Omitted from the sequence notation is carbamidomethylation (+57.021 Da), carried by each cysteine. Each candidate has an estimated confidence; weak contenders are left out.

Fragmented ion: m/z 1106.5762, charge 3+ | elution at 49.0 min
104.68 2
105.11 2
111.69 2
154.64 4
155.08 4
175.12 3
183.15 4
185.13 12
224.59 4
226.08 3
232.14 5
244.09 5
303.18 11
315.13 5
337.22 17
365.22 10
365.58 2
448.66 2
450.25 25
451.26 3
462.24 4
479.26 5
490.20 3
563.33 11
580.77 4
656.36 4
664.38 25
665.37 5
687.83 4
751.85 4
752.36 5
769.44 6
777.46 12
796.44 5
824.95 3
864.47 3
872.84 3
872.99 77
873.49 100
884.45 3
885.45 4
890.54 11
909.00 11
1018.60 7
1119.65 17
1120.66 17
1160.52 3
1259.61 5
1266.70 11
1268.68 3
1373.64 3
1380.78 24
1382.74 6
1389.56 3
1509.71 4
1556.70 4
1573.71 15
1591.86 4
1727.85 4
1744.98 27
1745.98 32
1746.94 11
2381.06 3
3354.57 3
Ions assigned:
- 175.12: y1 +R
- 232.14: y2 +G
- 303.18: y3 +A
- 450.25: y4 +F
- 563.33: y5 +L
- 664.38: y6 +T
- 777.46: y7 +L
- 890.54: y8 +L
- 1018.60: y9 +Q
- 1119.65: y10 +T
- 1266.70: y11 +F
- 1380.78: y12 +N
- 1744.98: y16
- 872.99: y16++
- 185.13: b2 +LA
- 656.36: b6
- 769.44: b7 +L
- 580.77: b10++ +DEM[Oxidation]
- 1259.61: b11 +V
- 1373.64: b12 +N
- 751.85: b13++ +E
- 864.47: y16-NH3++
- 1556.70: b14-NH3
- 155.08: int(PG)
- 226.08: int(NE-H2O)
- 244.09: int(NE)
- 315.13: int(NEA)
- 365.22: int(PGPI)
- 479.26: int(PGPIN)
- 490.20: int(EM[Oxidation]VN)
- 752.36: b13++ isotope
- 873.49: y16++ isotope
- 1120.66: y10 isotope
- 1745.98: y16 isotope
Interpretation: LAVDKELDEM[Oxidation]VNEAPGPINFTQLLTLFAGR
Conf.: 99%
Modifications: oxidation on M10
Formula: C148H237N37O47S
Monoisotopic mass: 3316.7013 Da
Precursor mass error: +1.6 ppm
Backbone bonds with an ion: 20 of 29
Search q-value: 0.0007
Measured neutral mass: 3316.707 Da
Residues whose order the peaks leave open: L1-A2, V3-E6, D8-M10, P15-I18

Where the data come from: Sample origin: Periplaneta americana. Digestion: trypsin. The fragmentation method was HCD, and the measurements were made on Q Exactive.